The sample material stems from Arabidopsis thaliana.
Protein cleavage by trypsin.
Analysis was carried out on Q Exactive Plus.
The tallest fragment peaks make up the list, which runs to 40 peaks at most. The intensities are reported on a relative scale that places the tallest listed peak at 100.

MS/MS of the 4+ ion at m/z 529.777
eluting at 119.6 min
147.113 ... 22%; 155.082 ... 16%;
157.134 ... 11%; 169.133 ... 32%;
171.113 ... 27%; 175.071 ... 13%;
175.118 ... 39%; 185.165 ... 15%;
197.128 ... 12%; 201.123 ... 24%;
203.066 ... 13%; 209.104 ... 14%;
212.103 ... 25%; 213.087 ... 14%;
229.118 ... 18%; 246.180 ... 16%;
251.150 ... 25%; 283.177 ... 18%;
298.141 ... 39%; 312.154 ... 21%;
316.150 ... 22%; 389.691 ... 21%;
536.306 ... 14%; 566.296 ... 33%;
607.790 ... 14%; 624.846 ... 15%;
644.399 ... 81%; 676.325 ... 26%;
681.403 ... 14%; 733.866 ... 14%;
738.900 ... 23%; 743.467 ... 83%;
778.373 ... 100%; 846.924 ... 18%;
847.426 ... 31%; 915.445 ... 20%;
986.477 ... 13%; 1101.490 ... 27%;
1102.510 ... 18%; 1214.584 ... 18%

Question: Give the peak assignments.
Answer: y1 = 175.118, y4 = 566.296, y6 = 778.373, y6++ = 389.691, y7 = 915.445, y8 = 986.477, y9 = 1101.490, y10 = 1214.584, y10++ = 607.790, y11++ = 676.325, y14++ = 846.924, b2 = 171.113, int. GGP = 212.103, int. PVD = 312.154, y14++ M+1 = 847.426

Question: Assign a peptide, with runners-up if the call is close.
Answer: LGGPVDILHLDAHPDIYDR
Posterior probability: 99%

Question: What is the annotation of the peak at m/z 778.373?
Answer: At m/z 778.373: y6, corresponding to the last 6 residues (PDIYDR), charge 1+.

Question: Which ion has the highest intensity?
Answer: mz=778.373; ion=y6; description=the last 6 residues (PDIYDR), charge 1+

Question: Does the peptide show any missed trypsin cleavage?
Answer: Zero missed sites.